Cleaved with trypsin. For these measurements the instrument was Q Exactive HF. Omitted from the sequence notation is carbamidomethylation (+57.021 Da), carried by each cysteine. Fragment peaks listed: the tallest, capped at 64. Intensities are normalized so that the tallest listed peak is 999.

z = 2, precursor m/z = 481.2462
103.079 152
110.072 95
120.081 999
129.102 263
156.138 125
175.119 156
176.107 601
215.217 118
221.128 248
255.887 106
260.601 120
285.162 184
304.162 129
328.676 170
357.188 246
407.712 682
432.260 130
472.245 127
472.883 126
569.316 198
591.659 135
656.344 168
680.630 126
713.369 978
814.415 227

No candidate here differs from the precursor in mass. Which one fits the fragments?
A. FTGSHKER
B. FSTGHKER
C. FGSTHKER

A.

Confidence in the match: 99%
Labelled peaks:
- 175.119: y1
- 304.162: y2
- 432.260: y3
- 569.316: y4
- 285.162: y4^2
- 656.344: y5
- 328.676: y5^2
- 713.369: y6
- 357.188: y6^2
- 814.415: y7
- 407.712: y7^2
- 221.128: a2
- 472.245: prec-H2O^2
- 110.072: immonium H
- 120.081: immonium F